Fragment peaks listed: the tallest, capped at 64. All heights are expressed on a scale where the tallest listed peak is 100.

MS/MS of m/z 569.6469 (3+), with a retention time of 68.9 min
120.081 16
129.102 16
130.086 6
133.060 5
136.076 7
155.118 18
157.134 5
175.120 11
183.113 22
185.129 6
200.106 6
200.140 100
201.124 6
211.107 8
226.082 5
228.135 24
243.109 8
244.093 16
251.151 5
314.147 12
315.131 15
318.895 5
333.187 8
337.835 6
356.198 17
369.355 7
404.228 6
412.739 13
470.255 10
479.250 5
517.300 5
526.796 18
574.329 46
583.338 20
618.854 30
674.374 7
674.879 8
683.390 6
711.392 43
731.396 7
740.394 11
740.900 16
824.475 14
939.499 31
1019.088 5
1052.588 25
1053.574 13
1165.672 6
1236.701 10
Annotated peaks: {"157.13": "internal AL-CO", "175.12": "y1+", "185.13": "internal AL", "200.14": "a2+", "211.11": "b2-NH3+", "228.14": "b2+", "244.09": "internal NQ[Deamidated]", "251.15": "internal LH", "315.13": "internal NQ[Deamidated]A", "333.19": "y3+", "356.20": "y7++", "404.23": "y4+", "412.74": "y8++", "470.26": "y9++", "517.30": "y5+", "526.80": "y10++", "574.33": "y6+", "583.34": "y11++", "618.85": "y12++", "674.37": "y13-H2O++", "674.88": "y13-H2O++ iso1", "683.39": "y13++", "711.39": "y7+", "731.40": "b14++", "740.39": "y14++", "740.90": "y14++ iso1", "824.48": "y8+", "939.50": "y9+", "1052.59": "y10+", "1165.67": "y11+", "1236.70": "y12+"}
Best match: NLNQ[Deamidated]ALLDLHGLASAR (45%); alternatively NLN[Deamidated]QALLDLHGLASAR (40%); alternatively NLNQALLDLHGLASAR picked at isotope +1 (10%)

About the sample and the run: The sample derives from Bos taurus. Recorded for this sample: strain: German Holstein; material: kidney cortex and medulla; medium: total mixed ration, 15% crude protein. Proteins were digested with trypsin. For these measurements the instrument was Q Exactive HF.